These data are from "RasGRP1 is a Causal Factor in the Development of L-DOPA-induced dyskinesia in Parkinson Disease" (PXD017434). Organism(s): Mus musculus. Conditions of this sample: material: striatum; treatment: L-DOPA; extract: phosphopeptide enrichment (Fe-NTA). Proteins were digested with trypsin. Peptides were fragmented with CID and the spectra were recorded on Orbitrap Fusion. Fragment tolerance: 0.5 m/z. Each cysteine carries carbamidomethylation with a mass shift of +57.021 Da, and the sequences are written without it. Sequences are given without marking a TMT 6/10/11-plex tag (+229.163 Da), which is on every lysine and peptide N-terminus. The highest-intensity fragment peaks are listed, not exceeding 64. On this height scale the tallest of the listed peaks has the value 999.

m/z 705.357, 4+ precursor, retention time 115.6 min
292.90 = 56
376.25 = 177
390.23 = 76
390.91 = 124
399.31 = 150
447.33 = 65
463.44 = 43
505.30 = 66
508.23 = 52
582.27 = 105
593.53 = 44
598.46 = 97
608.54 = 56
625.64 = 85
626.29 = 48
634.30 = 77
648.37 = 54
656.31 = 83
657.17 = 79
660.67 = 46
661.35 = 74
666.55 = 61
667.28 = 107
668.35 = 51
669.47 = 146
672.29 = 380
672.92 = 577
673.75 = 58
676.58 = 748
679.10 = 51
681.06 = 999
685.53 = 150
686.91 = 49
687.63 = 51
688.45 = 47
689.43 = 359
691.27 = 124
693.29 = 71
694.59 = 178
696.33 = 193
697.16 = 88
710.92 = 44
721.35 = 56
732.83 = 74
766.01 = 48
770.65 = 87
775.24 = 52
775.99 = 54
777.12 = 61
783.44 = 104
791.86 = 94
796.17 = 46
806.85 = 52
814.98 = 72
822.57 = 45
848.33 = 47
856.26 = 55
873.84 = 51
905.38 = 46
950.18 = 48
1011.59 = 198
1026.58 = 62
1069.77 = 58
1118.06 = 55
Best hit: NVIIWGNHSS[+79.9663]TQYPDVNHAK
Posterior probability: 40%
Next best: NVIIWGNHSST[+79.9663]QYPDVNHAK [20%]; NVIIWGNHSSTQY[+79.9663]PDVNHAK [20%]; NVIIWGNHS[+79.9663]STQYPDVNHAK [20%]
The site of the modification is ambiguous.
Protein match: Malate dehydrogenase, cytoplasmic (Mdh1, P14152)
Protein positions: 180-199
Neutral mass: 2817.399 Da
Ion assignments for the first candidate: precursor-H3PO4++++ (681.06), b15++ (1011.59), y1 (376.25), y5++ (399.31), b4 (669.47), b8++ (582.27), y13+++ (598.46), y2 (447.33), b17++ (1118.06), b12-H3PO4++ (775.24), b10-H3PO4++ (660.67), b11-H3PO4++ (710.92)